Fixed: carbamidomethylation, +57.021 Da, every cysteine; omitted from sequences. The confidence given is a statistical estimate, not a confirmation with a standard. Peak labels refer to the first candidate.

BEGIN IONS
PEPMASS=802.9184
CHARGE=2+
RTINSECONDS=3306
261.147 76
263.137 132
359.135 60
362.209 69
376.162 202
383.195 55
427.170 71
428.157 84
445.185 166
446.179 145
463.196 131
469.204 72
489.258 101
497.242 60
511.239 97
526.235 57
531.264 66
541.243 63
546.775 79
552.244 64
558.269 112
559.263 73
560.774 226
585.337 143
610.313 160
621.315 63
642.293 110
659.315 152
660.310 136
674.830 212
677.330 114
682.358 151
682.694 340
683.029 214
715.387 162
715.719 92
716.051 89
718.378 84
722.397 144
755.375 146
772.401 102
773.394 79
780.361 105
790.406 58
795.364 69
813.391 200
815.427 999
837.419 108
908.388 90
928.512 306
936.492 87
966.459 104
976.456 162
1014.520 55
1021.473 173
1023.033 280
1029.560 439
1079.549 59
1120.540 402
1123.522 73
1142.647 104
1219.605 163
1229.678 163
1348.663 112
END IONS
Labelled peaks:
b3-NH3+: 359.135
b3+: 376.162
b4-H2O+: 445.185
b4+: 463.196
internal-PNQE: 469.204
b5-H2O+: 558.269
b6-H2O+: 659.315
b6+: 677.330
y6+: 718.378
b7-H2O+: 772.401
b7+: 790.406
y7+: 815.427
y8+: 928.512
y9+: 1029.560
y10+: 1142.647
y11+: 1229.678
Peptide candidates:
- NNFSLTLPNQETVK - good, 90%
Chemical formula: C70H113N19O24 | Calculated mass: 1603.8206 Da | Precursor mass error: +1.0 ppm | Bond coverage: 6 of 13 | Source protein: D-alanyl-D-alanine ligase-like protein (B3G457) | Location: 70-83 | Observed mass: 1603.822 Da | Residues whose order the peaks leave open: N1-F3, N9-K14

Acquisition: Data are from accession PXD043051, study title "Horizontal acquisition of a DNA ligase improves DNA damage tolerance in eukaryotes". In terms of species, the sample is from Adineta vaga. Conditions of this sample: material: whole animal soluble protein extract. Proteins were proteolysed with trypsin. Measurements were performed with timsTOF Pro as the instrument.